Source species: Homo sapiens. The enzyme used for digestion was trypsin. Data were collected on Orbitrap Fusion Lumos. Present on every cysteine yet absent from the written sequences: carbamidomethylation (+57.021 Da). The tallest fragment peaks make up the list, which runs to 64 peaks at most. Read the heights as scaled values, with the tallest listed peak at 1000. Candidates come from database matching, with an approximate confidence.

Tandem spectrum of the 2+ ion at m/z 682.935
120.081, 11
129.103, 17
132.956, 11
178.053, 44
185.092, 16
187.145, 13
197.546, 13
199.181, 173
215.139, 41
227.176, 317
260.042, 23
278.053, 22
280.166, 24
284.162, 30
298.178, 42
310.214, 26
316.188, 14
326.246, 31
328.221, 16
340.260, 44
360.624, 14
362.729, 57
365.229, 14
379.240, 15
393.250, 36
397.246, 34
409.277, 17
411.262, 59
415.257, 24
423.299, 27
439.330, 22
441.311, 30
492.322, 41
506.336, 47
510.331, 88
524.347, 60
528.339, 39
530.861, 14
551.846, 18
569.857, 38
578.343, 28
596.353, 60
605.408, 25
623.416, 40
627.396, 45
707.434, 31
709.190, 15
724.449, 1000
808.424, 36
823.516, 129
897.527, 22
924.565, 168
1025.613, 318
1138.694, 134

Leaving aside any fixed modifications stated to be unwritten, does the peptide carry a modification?
No modifications to list.

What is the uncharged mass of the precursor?
1363.855 Da, where the mass equals 2 times (m/z − 1.00728).

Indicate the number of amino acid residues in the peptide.
Its length is 12 residues.

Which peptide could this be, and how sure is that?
{"ILITTVPPNLRK": "almost certain, 99%"}

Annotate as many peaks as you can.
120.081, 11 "none"
129.103, 17 "y1-H2O"
132.956, 11 "none"
178.053, 44 "none"
185.092, 16 "none"
187.145, 13 "internal IT-CO"
197.546, 13 "none"
199.181, 173 "a2"
215.139, 41 "internal IT"
227.176, 317 "b2"
260.042, 23 "none"
278.053, 22 "none"
280.166, 24 "internal TVP-H2O"
284.162, 30 "none"
298.178, 42 "internal TVP"
310.214, 26 "internal LIT-H2O"
316.188, 14 "internal ITT"
326.246, 31 "none"
328.221, 16 "internal LIT"
340.260, 44 "b3"
360.624, 14 "none"
362.729, 57 "y6++"
365.229, 14 "none"
379.240, 15 "none"
393.250, 36 "none"
397.246, 34 "none"
409.277, 17 "none"
411.262, 59 "none"
415.257, 24 "internal ITTV"
423.299, 27 "b4-H2O"
439.330, 22 "none"
441.311, 30 "b4"
492.322, 41 "none"
506.336, 47 "none"
510.331, 88 "none"
524.347, 60 "b5-H2O"
528.339, 39 "none"
530.861, 14 "none"
551.846, 18 "none"
569.857, 38 "y10++"
578.343, 28 "internal PPNLR"
596.353, 60 "none"
605.408, 25 "none"
623.416, 40 "b6-H2O"
627.396, 45 "y5"
707.434, 31 "none"
709.190, 15 "none"
724.449, 1000 "y6"
808.424, 36 "none"
823.516, 129 "y7"
897.527, 22 "none"
924.565, 168 "y8"
1025.613, 318 "y9"
1138.694, 134 "y10"